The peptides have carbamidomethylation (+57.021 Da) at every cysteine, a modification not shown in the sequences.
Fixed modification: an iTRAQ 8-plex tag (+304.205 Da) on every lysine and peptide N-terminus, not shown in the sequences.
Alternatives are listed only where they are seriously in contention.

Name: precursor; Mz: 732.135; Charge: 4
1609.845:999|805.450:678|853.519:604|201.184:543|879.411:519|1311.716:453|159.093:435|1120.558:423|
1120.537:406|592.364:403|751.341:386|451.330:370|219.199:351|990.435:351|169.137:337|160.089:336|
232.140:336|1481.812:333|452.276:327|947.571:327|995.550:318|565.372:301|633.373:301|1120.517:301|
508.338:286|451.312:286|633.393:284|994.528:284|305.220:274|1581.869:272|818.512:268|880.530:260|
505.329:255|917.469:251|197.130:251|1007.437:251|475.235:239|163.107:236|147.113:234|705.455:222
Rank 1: FLPYRDTNLGQPVIQQFEQDGR, almost certain
Mods: only the fixed ones
Monoisotopic mass: 2924.5088 Da
Protein: Tissue factor (F3, P20352)
Position in protein: 132-153
Neutral mass: 2924.511 Da
Identified fragments:
232.140 y(2)
452.276 b(1)
475.235 y(4)
565.372 b(2)
751.341 y(6)
805.450 b(11)^2+
879.411 y(7)
990.435 y(8)-NH3
1007.437 y(8)
1120.537 y(9)
1311.716 b(8)
1481.812 b(10)
1581.869 a(11)
1609.845 b(11)

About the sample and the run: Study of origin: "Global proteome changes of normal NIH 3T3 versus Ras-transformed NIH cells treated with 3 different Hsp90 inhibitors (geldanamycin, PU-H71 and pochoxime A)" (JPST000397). In terms of species, the sample is from Mus musculus. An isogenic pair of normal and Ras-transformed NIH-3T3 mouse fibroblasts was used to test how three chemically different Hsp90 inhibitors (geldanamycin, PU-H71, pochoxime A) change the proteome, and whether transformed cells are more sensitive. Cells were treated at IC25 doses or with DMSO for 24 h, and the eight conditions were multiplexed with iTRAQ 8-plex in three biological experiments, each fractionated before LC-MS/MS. Experimental condition: material: cultured fibroblast cells; time: 24 h treatment; medium: DMEM with 10% fetal bovine serum; mixed in run: normal NIH-3T3 and Ras-transformed NIH-3T3 cells treated with vehicle (DMSO), geldanamycin, PU-H71 or pochoxime A. The protein sample was treated with trypsin for digestion. The peptides were measured on TripleTOF 5600.